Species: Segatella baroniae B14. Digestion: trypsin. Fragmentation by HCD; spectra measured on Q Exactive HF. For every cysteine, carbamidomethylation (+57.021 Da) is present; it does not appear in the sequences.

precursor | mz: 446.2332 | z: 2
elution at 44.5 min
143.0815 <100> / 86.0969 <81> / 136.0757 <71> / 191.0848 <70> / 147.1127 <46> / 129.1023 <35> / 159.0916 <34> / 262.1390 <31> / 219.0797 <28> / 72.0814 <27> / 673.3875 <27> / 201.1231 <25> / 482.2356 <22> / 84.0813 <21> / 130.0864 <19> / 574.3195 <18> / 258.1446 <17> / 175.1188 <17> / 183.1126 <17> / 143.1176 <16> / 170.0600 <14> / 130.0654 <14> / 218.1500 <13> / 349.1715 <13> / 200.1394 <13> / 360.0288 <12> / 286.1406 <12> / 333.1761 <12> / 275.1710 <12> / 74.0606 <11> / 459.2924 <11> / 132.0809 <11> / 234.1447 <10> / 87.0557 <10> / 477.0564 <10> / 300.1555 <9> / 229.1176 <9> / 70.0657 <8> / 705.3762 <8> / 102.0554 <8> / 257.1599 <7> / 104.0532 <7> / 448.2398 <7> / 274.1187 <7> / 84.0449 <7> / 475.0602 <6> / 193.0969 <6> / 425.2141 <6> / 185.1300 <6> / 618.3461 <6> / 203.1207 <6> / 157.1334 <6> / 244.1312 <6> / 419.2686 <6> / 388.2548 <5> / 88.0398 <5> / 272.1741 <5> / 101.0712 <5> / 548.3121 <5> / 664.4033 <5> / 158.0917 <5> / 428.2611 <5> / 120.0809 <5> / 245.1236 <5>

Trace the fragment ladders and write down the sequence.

The neutral mass is 890.452 Da for the 2+ precursor at m/z 446.2332.

y series (read from the C-terminus; start 19.018, water plus a proton):
y1 147.1127: +128.0949 = K
y2 262.1390: +115.0263 = D
y3 349.1715: +87.0325 = S
y4 448.2398: +99.0683 = V
y6 618.3461: +170.1063 = a gap that may be A + V, or G + L/I (this step gives no order)
y7 705.3762: +87.0301 = S
End of the y ladder to MH+: 186.08 = W

Together the steps give WS(170.1063 Da)VSDK, with each open stretch written as its mass.

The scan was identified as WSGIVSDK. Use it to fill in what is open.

Gap 170.1063 -> GI (170.106)
Total: 890.450 Da calculated, 890.452 Da from the precursor.

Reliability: good, 95%
Explained peaks: 147.1127 = y1+; 262.1390 = y2+; 349.1715 = y3+; 448.2398 = y4+; 618.3461 = y6+; 705.3762 = y7+; 274.1187 = b2+; 129.1023 = y1-H2O+; 130.0864 = y1-NH3+; 244.1312 = y2-H2O+; 258.1446 = internal SGI; 72.0814 = imm. V; 84.0813 = imm. K-NH3; 86.0969 = imm. L/I; 88.0398 = imm. D; 159.0916 = imm. W
Apparently also in the isolation window: SMVDALQK (2+), giving 219.0797 = b2+; 275.1710 = y2+; 388.2548 = y3+; 459.2924 = y4+; 574.3195 = y5+; 673.3875 = y6+